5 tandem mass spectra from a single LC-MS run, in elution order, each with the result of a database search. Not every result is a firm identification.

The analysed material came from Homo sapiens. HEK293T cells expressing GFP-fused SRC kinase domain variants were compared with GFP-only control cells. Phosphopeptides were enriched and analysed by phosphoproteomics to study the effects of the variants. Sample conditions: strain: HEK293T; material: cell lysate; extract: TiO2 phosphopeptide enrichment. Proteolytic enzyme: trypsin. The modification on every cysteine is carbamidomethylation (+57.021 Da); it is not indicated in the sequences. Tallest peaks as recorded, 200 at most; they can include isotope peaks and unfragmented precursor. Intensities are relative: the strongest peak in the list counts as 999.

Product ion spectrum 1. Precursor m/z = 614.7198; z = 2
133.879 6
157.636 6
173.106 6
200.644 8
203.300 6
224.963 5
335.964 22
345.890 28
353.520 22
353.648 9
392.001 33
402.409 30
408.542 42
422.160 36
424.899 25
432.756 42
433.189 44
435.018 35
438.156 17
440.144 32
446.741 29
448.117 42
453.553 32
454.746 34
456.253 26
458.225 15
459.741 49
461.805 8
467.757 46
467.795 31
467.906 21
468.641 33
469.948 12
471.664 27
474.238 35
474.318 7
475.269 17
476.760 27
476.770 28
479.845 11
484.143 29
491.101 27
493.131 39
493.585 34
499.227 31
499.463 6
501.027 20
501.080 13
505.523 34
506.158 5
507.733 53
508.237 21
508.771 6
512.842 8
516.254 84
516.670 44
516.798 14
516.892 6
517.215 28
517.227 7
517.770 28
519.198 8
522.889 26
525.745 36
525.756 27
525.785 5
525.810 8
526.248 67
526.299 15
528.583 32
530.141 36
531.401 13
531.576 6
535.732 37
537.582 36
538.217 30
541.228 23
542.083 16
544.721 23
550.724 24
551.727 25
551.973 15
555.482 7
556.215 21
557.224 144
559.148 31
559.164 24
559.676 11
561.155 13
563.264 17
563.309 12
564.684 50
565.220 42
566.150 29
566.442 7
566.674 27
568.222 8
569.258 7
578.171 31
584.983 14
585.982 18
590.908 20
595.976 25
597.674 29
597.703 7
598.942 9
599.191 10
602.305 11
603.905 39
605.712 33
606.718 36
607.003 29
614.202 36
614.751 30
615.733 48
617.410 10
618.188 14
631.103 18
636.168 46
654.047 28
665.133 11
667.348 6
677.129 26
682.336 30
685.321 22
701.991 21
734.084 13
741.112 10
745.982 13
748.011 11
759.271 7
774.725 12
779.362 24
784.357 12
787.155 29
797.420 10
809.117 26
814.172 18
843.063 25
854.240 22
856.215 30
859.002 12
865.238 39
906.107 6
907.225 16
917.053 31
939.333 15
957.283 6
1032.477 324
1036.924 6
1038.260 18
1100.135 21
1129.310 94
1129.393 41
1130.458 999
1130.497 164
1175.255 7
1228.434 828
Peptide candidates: no confident match

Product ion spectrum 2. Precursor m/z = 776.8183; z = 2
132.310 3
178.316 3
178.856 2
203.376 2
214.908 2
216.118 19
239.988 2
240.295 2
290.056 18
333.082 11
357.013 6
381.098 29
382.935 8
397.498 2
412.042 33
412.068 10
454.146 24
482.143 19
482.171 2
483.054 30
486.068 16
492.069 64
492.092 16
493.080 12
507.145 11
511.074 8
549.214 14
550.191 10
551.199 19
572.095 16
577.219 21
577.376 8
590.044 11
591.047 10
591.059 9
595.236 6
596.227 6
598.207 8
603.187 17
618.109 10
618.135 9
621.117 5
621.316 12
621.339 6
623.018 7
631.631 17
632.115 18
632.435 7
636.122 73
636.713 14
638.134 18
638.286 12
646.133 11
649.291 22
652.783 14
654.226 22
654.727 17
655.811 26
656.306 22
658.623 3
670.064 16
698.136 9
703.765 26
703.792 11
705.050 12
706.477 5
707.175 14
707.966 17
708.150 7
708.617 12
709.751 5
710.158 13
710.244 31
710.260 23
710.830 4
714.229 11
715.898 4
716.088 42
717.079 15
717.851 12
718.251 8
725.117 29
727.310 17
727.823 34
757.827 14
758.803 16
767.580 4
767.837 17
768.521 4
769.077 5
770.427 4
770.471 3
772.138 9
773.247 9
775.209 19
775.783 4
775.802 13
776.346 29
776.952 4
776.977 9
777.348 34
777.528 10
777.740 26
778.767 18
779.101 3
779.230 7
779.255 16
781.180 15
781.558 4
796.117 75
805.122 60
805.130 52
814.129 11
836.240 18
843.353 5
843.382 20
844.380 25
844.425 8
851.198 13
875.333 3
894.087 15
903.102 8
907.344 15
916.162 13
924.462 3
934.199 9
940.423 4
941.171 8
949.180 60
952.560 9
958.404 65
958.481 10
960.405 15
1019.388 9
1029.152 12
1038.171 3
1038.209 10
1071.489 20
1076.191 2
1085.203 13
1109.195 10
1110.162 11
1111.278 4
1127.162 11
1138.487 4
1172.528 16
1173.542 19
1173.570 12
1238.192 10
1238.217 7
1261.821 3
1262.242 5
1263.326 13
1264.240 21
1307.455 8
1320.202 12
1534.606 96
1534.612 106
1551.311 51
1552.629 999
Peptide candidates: unknown

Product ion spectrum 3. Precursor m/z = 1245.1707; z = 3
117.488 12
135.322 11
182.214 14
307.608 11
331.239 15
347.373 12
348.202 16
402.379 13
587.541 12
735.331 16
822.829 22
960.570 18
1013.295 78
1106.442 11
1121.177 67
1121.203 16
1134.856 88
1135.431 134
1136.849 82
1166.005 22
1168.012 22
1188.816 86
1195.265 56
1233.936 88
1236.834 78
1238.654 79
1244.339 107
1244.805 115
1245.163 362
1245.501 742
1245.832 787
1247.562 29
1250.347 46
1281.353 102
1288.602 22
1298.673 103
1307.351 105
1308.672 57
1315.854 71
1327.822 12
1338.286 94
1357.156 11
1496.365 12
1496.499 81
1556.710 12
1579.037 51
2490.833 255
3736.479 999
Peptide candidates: no confident match

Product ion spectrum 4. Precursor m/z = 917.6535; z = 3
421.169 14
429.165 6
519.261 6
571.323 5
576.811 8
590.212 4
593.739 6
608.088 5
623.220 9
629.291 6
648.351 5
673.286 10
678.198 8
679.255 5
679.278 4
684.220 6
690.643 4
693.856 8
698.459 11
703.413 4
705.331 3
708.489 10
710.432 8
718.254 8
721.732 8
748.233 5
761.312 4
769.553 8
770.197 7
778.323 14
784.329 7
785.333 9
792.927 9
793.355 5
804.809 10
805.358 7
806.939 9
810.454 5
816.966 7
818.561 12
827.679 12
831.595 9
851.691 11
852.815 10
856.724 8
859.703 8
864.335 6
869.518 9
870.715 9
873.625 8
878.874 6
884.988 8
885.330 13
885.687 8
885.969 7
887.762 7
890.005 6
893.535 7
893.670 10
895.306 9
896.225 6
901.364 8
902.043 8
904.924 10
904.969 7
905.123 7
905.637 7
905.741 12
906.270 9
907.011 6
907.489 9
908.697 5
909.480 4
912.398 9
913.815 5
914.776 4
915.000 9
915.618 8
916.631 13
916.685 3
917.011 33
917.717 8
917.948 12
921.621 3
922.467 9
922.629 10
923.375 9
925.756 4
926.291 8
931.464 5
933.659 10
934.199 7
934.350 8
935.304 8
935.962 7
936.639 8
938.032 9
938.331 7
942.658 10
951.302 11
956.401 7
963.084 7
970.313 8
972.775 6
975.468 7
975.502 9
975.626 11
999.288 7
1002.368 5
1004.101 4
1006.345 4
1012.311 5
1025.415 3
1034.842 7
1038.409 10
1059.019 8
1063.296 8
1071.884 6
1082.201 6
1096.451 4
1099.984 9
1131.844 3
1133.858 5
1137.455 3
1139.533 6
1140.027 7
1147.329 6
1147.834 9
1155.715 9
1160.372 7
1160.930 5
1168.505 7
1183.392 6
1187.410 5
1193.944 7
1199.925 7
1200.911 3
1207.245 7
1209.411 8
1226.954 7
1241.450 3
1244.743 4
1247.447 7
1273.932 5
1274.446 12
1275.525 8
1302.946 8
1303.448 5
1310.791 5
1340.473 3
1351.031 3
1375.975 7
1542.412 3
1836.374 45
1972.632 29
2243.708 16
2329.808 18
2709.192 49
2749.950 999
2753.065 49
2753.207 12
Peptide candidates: unknown

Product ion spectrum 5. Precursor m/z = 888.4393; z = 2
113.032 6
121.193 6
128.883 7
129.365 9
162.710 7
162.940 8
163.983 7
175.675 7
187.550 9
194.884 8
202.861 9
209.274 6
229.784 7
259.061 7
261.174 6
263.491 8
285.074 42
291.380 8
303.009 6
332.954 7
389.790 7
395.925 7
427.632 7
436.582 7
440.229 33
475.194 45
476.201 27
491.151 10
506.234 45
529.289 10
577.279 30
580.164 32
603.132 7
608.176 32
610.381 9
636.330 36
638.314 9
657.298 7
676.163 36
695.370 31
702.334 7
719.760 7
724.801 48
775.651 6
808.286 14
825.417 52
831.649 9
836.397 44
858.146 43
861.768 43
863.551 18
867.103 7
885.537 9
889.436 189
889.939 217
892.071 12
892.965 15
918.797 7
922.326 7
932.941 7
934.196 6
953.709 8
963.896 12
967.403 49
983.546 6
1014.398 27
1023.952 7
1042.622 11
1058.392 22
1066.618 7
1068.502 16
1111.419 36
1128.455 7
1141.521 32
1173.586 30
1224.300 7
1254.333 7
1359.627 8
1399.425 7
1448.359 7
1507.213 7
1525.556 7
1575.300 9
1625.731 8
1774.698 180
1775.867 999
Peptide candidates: {"(ac)-SYGRPPPDVEGMTSLK": "60%"}
Ions assigned: 506.234 is b4, 636.330 is y6, 1173.586 is y11, 1775.867 is precursor